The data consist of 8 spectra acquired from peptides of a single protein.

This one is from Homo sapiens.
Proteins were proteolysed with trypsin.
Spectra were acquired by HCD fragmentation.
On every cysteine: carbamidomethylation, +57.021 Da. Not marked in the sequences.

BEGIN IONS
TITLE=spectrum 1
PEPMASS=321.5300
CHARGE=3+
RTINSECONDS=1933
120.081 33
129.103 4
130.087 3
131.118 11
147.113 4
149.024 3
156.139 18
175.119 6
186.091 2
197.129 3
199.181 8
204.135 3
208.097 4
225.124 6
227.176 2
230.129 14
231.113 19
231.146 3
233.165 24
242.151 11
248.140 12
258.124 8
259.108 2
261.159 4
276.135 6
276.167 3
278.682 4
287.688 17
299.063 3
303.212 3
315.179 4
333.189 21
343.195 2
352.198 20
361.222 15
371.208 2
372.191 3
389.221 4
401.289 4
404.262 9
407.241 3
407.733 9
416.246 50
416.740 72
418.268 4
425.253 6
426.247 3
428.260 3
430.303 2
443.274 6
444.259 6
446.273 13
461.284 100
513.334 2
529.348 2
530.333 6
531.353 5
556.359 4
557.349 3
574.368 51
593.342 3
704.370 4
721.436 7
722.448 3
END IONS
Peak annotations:
y1	147.113
y2	303.212
y3	404.262
y4	461.284
y4^2	231.146
y5	574.368
y5^2	287.688
y6	721.436
y6^2	361.222
y7^2	425.253
b2	242.151
b3	389.221
y1-H2O	129.103
y1-NH3	130.087
y4-H2O	443.274
y4-NH3	444.259
y5-H2O	556.359
y5-H2O^2	278.682
y7-H2O^2	416.246
y7-NH3^2	416.740
b2-NH3	225.124
b3-H2O	371.208
b3-NH3	372.191
int. FL-CO	233.165
int. QF-CO	248.140
int. FL	261.159
int. QF	276.135
int. GTR	315.179
int. LGTR	428.260
immonium F	120.081
Match: IQFLGTRK, firm

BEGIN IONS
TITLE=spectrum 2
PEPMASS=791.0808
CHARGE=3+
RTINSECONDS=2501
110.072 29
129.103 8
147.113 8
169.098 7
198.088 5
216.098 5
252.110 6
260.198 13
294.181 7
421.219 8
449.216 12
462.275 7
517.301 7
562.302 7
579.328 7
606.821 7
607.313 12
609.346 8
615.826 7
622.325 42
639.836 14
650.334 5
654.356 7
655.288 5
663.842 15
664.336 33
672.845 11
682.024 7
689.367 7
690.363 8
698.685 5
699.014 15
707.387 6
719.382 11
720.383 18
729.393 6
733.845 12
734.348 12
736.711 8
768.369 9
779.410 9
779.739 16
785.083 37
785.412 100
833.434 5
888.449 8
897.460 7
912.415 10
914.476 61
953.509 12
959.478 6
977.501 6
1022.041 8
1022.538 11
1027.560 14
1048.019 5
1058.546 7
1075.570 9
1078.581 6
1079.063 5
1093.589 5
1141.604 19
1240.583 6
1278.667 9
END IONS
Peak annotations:
y1	147.113
y2	260.198
y4	517.301
y5	654.356
y7	914.476
y8	1027.560
y9	1141.604
y10	1278.667
y10^2	639.836
y11^2	689.367
y15^2	953.509
y16^2	1022.041
y17^2	1078.581
b2	216.098
b5	579.328
b6	707.387
b9	1093.589
b10^2	615.826
b11^2	672.845
b12^2	729.393
y1-H2O	129.103
y7-NH3	897.460
y14-NH3^2	888.449
b2-H2O	198.088
b4-NH3	449.216
b5-NH3	562.302
b6-NH3	690.363
b8-NH3	977.501
b9-H2O	1075.570
b10-H2O^2	606.821
b10-NH3^2	607.313
b11-H2O^2	663.842
b11-NH3^2	664.336
b12-H2O^2	720.383
b17-NH3^2	1048.019
p-H2O^3	785.083
p-NH3^3	785.412
int. HN	252.110
int. PYHQE	655.288
int. PYHQEL	768.369
immonium H	110.072
y16^2+i	1022.538
Match: QSLHLQWTVHNLPYHQELK, firm

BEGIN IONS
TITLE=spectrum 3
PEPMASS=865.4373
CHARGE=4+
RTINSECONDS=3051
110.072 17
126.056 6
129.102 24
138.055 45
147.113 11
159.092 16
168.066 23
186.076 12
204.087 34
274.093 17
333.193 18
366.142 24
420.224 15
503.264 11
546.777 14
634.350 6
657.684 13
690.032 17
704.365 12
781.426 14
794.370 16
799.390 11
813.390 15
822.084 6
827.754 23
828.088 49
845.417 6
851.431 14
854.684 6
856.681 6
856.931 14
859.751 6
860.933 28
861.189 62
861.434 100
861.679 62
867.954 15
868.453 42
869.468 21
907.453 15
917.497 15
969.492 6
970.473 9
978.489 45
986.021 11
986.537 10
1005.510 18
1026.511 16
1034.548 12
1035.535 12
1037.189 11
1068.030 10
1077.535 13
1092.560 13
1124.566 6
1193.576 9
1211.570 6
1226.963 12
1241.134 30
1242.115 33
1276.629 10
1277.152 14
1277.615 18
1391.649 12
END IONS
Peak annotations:
y1	147.113
y2	333.193
y3	420.224
y5	634.350
y6	781.426
y7	868.453
y8	1005.510
y8^2	503.264
y9	1092.560
y9^2	546.777
y10	1193.576
y12^2	704.365
y15^2	867.954
y16^2	917.497
y17^2	986.021
y17^3	657.684
y18^2	1034.548
y18^3	690.032
y22^2	1241.134
y22^3	827.754
y23^2	1276.629
y23^3	851.431
b7	794.370
b8	907.453
b9	978.489
b12	1277.615
b13	1391.649
b15^2	813.390
b19^2	1026.511
y1-H2O	129.102
b20-H2O^2	1068.030
b21-H2O^2	1124.566
p-H2O^4	860.933
p-NH3^4	861.189
immonium H	110.072
immonium W	159.092
y22^3+i	828.088
p-NH3^4+i	861.434
p-NH3^4+2i	861.679
Match: KTGYSQELAPSDNPHVLVDTLTSHSFTLSWK, firm

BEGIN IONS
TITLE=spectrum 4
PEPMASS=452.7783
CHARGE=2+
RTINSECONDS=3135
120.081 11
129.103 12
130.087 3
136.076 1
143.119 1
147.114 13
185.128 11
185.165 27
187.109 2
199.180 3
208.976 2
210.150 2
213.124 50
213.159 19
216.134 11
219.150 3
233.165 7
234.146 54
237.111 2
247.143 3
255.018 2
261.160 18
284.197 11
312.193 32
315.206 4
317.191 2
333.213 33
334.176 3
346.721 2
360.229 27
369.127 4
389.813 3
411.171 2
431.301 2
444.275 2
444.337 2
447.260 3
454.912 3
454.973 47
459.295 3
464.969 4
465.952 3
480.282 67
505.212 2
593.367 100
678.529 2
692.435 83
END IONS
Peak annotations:
y1	147.114
y2	234.146
y3	333.213
y4	480.282
y5	593.367
y6	692.435
y6^2	346.721
b2	213.124
b3	312.193
y1-H2O	129.103
y1-NH3	130.087
y2-H2O	216.134
y3-H2O	315.206
a2	185.128
a3	284.197
int. IV-CO	185.165
int. VS	187.109
int. IV	213.159
int. FV-CO	219.150
int. LF-CO	233.165
int. FV	247.143
int. LF	261.160
int. FVS	334.176
int. VLF	360.229
int. LFVS	447.260
int. VLFV	459.295
immonium F	120.081
Match: [+42.0106]-GIVLFVSK, firm

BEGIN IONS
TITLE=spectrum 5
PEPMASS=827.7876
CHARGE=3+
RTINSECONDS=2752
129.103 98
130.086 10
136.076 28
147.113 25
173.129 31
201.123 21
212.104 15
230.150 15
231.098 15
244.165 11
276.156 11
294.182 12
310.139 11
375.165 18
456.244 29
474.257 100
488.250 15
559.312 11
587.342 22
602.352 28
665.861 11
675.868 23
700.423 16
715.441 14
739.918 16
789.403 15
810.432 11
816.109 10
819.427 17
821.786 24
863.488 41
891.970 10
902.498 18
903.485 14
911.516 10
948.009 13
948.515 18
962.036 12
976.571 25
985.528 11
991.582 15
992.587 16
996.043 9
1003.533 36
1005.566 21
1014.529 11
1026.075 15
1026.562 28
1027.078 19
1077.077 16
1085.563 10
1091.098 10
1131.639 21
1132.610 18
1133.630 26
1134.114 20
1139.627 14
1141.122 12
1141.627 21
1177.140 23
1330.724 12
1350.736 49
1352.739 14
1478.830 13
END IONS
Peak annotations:
y1	147.113
y2	276.156
y4	474.257
y5	587.342
y6	700.423
y7	863.488
y8	976.571
y9	1139.627
y11	1350.736
y11^2	675.868
y12	1478.830
y12^2	739.918
y15^2	911.516
y16^2	962.036
y17^2	1026.562
y18^2	1077.077
y19^2	1133.630
y20^2	1177.140
b5	559.312
b7	789.403
b8	902.498
b9	1003.533
b10	1131.639
b16^2	948.009
y1-H2O	129.103
y1-NH3	130.086
y4-H2O	456.244
b9-H2O	985.528
b17-NH3^2	996.043
p-H2O^3	821.786
int. SL-CO	173.129
int. SL	201.123
int. PN	212.104
int. TK	230.150
int. TE	231.098
int. PNY	375.165
int. PNYL	488.250
immonium Y	136.076
b16^2+i	948.515
Match: KSLTETELTKPNYLYLLPTEK, firm

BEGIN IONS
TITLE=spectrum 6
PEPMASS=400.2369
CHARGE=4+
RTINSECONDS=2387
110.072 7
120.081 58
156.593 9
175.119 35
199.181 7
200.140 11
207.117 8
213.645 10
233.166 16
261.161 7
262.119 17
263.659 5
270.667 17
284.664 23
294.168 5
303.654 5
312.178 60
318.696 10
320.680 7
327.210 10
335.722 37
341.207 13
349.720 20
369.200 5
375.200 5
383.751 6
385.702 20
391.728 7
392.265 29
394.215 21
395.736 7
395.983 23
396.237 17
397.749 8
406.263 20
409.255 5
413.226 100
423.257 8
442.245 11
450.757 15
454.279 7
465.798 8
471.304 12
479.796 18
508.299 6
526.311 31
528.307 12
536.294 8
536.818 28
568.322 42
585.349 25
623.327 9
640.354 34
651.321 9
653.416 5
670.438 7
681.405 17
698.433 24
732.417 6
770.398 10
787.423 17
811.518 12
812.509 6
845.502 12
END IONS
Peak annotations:
y1	175.119
y2	312.178
y2^2	156.593
y3	413.226
y3^2	207.117
y4	526.311
y4^2	263.659
y5	640.354
y5^2	320.680
y6	787.423
y6^2	394.215
y7^2	450.757
b4	471.304
b5	585.349
b6	698.433
b6^2	349.720
b7	811.518
b7^2	406.263
b8^2	479.796
b9^2	536.818
y2-H2O	294.168
y4-H2O	508.299
y5-NH3	623.327
y6-NH3	770.398
y6-NH3^2	385.702
y7-NH3^2	442.245
b4-NH3	454.279
b5-NH3	568.322
b5-NH3^2	284.664
b6-NH3	681.405
b6-NH3^2	341.207
b7-NH3^2	397.749
b9-NH3^2	528.307
a6	670.438
p-H2O^4	395.736
p-NH3^4	395.983
int. LF-CO	233.166
int. LF	261.161
int. FN	262.119
immonium H	110.072
immonium F	120.081
p-NH3^4+i	396.237
Match: KRSVNILFNLTHR, firm

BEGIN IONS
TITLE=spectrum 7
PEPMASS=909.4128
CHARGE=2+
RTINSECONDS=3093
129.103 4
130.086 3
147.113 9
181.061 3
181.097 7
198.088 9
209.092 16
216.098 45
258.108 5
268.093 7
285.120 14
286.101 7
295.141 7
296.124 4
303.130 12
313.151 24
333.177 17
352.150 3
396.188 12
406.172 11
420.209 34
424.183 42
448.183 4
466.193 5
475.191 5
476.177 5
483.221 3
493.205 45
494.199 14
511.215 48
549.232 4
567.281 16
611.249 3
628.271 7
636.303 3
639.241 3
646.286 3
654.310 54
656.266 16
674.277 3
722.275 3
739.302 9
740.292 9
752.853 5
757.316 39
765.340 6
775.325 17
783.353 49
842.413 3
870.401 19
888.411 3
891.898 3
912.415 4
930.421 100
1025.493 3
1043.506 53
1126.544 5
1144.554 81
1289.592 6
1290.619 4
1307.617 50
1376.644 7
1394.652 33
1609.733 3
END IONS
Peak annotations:
y1	147.113
y3	333.177
y4	420.209
y5	567.281
y6	654.310
y7	783.353
y8	930.421
y9	1043.506
y10	1144.554
y11	1307.617
y12	1394.652
y14	1609.733
b2	209.092
b3	296.124
b4	424.183
b5	511.215
b6	674.277
b7	775.325
b8	888.411
y1-H2O	129.103
y1-NH3	130.086
y6-H2O	636.303
y7-H2O	765.340
y8-H2O	912.415
y9-H2O	1025.493
y10-H2O	1126.544
y12-H2O	1376.644
y13-H2O^2	752.853
b4-H2O	406.172
b5-H2O	493.205
b6-H2O	656.266
b7-H2O	757.316
b8-H2O	870.401
a2	181.097
a4	396.188
a5	483.221
a6	646.286
int. SQ-H2O	198.088
int. SQ	216.098
int. SQS-H2O	285.120
int. PSQ-H2O	295.141
int. SQS	303.130
int. PSQ	313.151
int. SYT	352.150
int. SQSY	466.193
Match: [-17.0265]-QPSQSYTLFESFSGEK, firm

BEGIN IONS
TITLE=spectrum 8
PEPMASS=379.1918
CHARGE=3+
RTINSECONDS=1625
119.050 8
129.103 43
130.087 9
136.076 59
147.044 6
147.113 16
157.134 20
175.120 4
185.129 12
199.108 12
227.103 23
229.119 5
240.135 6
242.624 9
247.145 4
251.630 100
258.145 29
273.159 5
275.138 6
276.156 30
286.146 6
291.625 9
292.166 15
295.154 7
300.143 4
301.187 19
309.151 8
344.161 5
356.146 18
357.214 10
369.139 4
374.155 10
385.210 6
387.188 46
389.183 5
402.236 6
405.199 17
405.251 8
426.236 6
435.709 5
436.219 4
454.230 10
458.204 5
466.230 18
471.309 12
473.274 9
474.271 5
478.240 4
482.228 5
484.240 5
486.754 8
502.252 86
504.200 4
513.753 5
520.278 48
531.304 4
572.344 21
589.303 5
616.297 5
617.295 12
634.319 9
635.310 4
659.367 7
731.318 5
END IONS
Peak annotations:
y1	147.113
y2	276.156
y3	405.199
y4	502.252
y4^2	251.630
y5	616.297
y6	731.318
y8^2	486.754
b2	292.166
b3	405.251
b4	520.278
b5	634.319
y1-H2O	129.103
y1-NH3	130.087
y2-H2O	258.145
y3-H2O	387.188
y4-H2O	484.240
y4-H2O^2	242.624
y8-NH3^2	478.240
b2-NH3	275.138
b5-NH3	617.295
b5-NH3^2	309.151
int. PE-CO	199.108
int. PE	227.103
int. ID	229.119
int. PEE	356.146
int. KID	357.214
immonium Y	136.076
Match: YKIDNPEEK, firm

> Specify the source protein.
Oncostatin-M-specific receptor subunit beta (OSMR, Q99650).

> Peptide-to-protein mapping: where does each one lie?
QSLHLQWTVHNLPYHQELK (46-64), GIVLFVSK (228-235), QPSQSYTLFESFSGEK (270-285), KRSVNILFNLTHR (318-330), KTGYSQELAPSDNPHVLVDTLTSHSFTLSWK (616-646), YKIDNPEEK (689-697), IQFLGTRK (818-825), KSLTETELTKPNYLYLLPTEK (825-845).

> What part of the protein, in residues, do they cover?
124 of 979 residues (13%).